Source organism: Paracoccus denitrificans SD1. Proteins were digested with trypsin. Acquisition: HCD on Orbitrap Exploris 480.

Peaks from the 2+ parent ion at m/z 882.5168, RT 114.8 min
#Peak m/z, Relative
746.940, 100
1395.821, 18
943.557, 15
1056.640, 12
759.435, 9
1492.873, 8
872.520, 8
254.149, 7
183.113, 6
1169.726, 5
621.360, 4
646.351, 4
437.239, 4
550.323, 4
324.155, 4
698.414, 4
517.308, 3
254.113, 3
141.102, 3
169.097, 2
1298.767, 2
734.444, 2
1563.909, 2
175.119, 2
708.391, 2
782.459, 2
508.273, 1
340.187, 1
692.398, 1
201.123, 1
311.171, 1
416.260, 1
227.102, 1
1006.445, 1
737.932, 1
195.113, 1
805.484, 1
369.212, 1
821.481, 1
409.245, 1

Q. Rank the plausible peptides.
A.
#1 VTAPPELLAIIETGLAR (almost certain)

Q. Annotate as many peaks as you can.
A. 141.102 (AP-CO internal), 169.097 (AP internal), 175.119 (y1), 183.113 (b2-H2O), 195.113 (PP internal), 201.123 (b2), 227.102 (PE internal), 254.149 (b3-H2O), 324.155 (PPE internal), 340.187 (PEL internal), 369.212 (b4), 416.260 (y4), 437.239 (PPEL internal), 517.308 (y5), 550.323 (PPELL internal), 621.360 (PPELLA internal), 646.351 (y6), 698.414 (y13 2+), 708.391 (b7), 737.932 (y14-H2O 2+), 746.940 (y14 2+), 759.435 (y7), 782.459 (y15 2+), 821.481 (b8), 872.520 (y8), 943.557 (y9), 1056.640 (y10), 1169.726 (y11), 1298.767 (y12), 1395.821 (y13), 1492.873 (y14), 1563.909 (y15)

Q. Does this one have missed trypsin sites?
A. Zero missed sites.